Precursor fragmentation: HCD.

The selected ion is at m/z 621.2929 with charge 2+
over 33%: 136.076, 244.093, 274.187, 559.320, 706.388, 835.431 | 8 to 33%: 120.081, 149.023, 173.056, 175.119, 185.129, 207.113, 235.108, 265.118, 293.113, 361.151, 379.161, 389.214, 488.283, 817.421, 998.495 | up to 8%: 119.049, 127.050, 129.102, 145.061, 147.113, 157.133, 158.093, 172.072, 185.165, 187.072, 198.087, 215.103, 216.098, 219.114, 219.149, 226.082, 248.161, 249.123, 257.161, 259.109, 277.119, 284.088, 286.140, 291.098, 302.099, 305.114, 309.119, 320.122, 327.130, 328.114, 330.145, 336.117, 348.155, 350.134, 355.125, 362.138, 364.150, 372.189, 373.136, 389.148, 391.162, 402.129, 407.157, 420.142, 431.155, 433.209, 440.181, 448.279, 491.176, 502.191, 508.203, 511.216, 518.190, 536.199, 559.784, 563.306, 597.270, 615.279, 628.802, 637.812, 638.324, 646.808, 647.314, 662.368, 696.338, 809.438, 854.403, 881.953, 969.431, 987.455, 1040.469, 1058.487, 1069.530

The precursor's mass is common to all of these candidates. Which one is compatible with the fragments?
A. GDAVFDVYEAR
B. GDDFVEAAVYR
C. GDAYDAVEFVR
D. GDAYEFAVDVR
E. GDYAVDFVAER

Chosen: D (GDAYEFAVDVR).

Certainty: high, 99%
Annotated peaks: y1 175.119 | y2 274.187 | y3 389.214 | y4 488.283 | y5 559.320 | y6 706.388 | y7 835.431 | y8 998.495 | y9 1069.530 | b2 173.056 | b3 244.093 | b4 407.157 | b5 536.199 | y1-NH3 158.093 | y2-NH3 257.161 | y3-NH3 372.189 | y7-H2O 817.421 | b3-H2O 226.082 | b4-H2O 389.148 | b5-H2O 518.190 | a2 145.061 | a3 216.098 | a4 379.161 | a5 508.203 | int DA 187.072 | int AY-CO 207.113 | int VD 215.103 | int FA 219.114 | int AY 235.108 | int EF-CO 249.123 | int EF-H2O 259.109 | int YE-CO 265.118 | int EF 277.119 | int AVD 286.140 | int YE 293.113 | int EFA-H2O 330.145 | int EFA 348.155 | int DAY 350.134 | int AYE 364.150 | int FAVD 433.209 | int YEF 440.181 | int AYEF 511.216 | F immonium 120.081 | Y immonium 136.076